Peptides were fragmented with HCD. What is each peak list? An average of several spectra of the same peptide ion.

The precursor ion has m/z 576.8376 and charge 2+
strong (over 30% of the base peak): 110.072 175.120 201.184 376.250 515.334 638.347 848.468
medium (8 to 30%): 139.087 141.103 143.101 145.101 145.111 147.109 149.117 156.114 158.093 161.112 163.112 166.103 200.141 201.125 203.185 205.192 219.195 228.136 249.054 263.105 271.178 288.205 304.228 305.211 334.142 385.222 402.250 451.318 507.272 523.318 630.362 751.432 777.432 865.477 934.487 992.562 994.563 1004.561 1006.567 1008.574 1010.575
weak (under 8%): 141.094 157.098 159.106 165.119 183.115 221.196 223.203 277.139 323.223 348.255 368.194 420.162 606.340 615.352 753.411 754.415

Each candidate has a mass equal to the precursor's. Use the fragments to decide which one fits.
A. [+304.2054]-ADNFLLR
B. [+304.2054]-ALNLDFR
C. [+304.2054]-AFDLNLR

Which one? C, [+304.2054]-AFDLNLR. The b and y ion matches total 5 for A, 3 for B and 11 for C.

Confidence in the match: confident
Fragment matches: y1 175.12 | y2 288.21 | y3 402.25 | y4 515.33 | y5 630.36 | y6 777.43 | b1 376.25 | b2 523.32 | b3 638.35 | b4 751.43 | b5 865.48 | y1-NH3 158.09 | y2-NH3 271.18 | y3-NH3 385.22 | a1 348.26 | int LN-CO 200.14 | int LN 228.14 | int FD 263.11 | tag ion 305.21